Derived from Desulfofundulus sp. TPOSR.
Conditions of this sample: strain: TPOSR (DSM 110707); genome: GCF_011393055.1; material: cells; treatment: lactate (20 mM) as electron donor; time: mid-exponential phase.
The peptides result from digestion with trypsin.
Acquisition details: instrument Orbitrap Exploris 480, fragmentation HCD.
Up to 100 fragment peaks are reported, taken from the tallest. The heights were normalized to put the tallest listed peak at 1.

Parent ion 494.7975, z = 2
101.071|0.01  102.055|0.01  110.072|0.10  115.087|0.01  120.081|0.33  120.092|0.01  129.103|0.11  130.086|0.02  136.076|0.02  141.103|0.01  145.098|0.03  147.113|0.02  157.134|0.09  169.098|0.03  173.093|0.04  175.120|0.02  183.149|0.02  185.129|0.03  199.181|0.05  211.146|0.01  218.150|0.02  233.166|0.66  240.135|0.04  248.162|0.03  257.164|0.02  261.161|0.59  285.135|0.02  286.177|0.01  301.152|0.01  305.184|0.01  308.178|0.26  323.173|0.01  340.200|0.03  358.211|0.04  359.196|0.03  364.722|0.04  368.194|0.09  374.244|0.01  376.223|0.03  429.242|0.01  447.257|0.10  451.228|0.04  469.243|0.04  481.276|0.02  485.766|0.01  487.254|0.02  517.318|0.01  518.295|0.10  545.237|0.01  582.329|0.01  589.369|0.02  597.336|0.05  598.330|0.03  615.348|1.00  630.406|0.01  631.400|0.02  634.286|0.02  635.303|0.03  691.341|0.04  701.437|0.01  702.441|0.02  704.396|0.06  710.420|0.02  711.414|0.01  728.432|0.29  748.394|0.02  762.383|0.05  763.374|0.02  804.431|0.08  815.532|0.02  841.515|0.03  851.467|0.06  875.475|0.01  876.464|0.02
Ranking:
1. FLLPAAQTK	very high
PTMs: none; Theoretical neutral mass: 987.5753 Da; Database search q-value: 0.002; Measured neutral mass: 987.580 Da; Order not fixed by the main ion series: none
Labelled peaks: 101.071 is immonium Q, 120.081 is immonium F, 129.103 is y1-H2O, 130.086 is y1-NH3, 141.103 is PA-CO internal, 147.113 is y1, 169.098 is PA internal, 183.149 is LP-CO internal, 211.146 is LP internal, 233.166 is a2, 240.135 is PAA internal, 248.162 is y2, 261.161 is b2, 301.152 is AQT internal, 308.178 is y6++, 358.211 is y3-H2O, 359.196 is y3-NH3, 364.722 is y7++, 368.194 is PAAQ internal, 374.244 is b3, 376.223 is y3, 447.257 is y4, 469.243 is PAAQT internal, 518.295 is y5, 597.336 is y6-H2O, 615.348 is y6, 710.420 is y7-H2O, 728.432 is y7, 841.515 is y8